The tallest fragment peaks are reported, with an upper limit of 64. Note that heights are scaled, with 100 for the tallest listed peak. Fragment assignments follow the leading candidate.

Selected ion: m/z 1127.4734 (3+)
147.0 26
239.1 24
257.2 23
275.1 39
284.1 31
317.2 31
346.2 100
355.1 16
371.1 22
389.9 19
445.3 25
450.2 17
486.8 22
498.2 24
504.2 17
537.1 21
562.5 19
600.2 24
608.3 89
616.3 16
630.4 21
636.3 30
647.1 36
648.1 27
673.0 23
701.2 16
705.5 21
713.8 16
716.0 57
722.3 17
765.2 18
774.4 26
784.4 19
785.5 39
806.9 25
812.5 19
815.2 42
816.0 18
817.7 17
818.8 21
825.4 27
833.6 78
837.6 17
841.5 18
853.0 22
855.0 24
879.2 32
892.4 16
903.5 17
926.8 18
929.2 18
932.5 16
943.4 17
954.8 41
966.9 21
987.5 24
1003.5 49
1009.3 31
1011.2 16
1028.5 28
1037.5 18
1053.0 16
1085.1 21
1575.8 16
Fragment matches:
147.0	y1 +K
275.1	y2 +Q
346.2	y3 +A
445.3	y4 +V
833.6	y8
932.5	y9 +V
1003.5	y10 +A
608.3	y12²⁺ +PD
600.2	b5
784.4	b7 +LA
1028.5	b9 +ED
817.7	b14²⁺
954.8	b16²⁺ +NC[+57.0215]
630.4	y6-NH3
1011.2	b17²⁺ or y19²⁺
Best candidate: HFGEELAEDC[+57.0215]GNC[+57.0215]DNC[+57.0215]LGSPDAVDATTVAQK
Probability: 0.99
Formula: C136H210N40O55S3
Theoretical neutral mass: 3379.4027 Da
Error: -1.3 ppm
Matched intensity: 34%
Bonds covered: 13 of 30
From protein: DNA helicase RecQ (recQ, A0ABU5LMS5)
Neutral mass: 3379.398 Da
Residues the ladder does not order: H1-E5, L6-A7, E8-D9, C10-D14, N15-C16, L17-S19, P20-D21, D24-T27

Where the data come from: Species listed for the study: Rhizobium sp. Leaf68 and Sphingomonas sp. Leaf257. Proteins were digested with trypsin. Spectra were recorded on Orbitrap Fusion using HCD fragmentation. Low-resolution MS/MS; allow 0.5 m/z on fragment masses.